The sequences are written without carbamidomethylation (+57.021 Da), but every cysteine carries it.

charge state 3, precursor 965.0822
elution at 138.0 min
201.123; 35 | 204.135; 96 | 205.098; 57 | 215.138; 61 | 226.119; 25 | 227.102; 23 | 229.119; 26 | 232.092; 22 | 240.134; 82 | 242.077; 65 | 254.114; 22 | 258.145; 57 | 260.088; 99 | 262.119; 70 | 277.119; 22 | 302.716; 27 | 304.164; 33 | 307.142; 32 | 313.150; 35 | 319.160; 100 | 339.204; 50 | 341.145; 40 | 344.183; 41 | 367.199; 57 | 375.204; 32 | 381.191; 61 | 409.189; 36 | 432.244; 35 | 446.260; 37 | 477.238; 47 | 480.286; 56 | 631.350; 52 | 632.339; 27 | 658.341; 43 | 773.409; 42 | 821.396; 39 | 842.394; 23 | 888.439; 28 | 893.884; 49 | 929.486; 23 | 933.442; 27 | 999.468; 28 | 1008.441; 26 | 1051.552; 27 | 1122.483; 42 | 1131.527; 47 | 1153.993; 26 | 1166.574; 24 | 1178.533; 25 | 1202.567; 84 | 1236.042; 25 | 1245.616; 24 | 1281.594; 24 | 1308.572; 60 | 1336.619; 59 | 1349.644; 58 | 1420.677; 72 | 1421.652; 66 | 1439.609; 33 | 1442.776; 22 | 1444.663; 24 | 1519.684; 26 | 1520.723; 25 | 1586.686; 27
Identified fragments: 204.135 (y(2)); 319.160 (y(3)); 432.244 (y(4)); 658.341 (y(6)); 893.884 (y(15)(2+)); 1153.993 (y(19)(2+)); 260.088 (b(3)); 1308.572 (y(22)-H2O(2+)); 242.077 (b(3)-H2O); 341.145 (b(4)-H2O); 232.092 (a(3))
Ranked matches:
  DGSVDLDEYIGDM(ox)YRPDDYPELN(deam)GK 75%
  DGSVDLDEYIGDMYRP(ox)DDYPELN(deam)GK 15%
The site of the modification is ambiguous.
Observed mass: 2892.225 Da

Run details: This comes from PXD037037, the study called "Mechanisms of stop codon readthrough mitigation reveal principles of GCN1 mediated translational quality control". Species listed for the study: Caenorhabditis elegans and Homo sapiens. The protease used was trypsin. These are HCD spectra acquired on Q Exactive HF.